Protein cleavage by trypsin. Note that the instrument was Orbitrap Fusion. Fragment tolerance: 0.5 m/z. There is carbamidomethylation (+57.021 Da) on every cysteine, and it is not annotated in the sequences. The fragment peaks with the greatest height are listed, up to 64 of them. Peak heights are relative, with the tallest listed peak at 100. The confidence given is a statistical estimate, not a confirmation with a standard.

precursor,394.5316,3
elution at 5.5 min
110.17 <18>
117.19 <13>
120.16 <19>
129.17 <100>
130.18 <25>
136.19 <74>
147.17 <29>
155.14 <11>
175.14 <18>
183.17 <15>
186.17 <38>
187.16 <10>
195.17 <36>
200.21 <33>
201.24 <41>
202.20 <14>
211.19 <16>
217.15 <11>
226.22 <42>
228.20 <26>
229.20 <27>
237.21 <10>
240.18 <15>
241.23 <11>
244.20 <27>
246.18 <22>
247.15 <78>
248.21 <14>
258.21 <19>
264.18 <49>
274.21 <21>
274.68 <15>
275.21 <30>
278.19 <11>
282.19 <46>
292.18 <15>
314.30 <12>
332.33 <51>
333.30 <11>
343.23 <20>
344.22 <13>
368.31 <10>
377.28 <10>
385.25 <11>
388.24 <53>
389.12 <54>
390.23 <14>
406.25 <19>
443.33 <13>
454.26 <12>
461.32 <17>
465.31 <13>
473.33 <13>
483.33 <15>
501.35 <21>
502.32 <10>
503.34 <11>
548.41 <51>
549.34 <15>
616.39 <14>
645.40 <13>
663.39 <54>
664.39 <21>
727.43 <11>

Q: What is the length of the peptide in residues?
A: It has 10 residues.

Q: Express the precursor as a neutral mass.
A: A neutral mass of 1180.573 Da follows from (m/z − 1.00728) × 3.

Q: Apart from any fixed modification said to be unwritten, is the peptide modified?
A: Modifications to report: none.

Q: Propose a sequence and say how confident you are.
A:
1. QYNIDSEGKK, 0.99

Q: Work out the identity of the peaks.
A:
y1	147.17
y3	332.33
y4	461.32
y5	548.41
y5++	274.68
y6	663.39
b2	292.18
b3	406.25
b8++	454.26
y1-H2O	129.17
y2-NH3	258.21
y3-H2O	314.30
y4-H2O	443.33
b2-H2O	274.21
b4-H2O	501.35
a2	264.18
imm Y	136.19
y5 M+1	549.34
y6 M+1	664.39

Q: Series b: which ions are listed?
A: b2, b3 and b8.

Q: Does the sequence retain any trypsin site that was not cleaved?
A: The chain stayed uncut after K9, which makes 1.

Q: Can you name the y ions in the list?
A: y1, y3, y4, y5 and y6.

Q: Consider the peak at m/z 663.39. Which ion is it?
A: Assignment for m/z 663.39: y6, i.e. the last 6 residues (DSEGKK), charge 1+.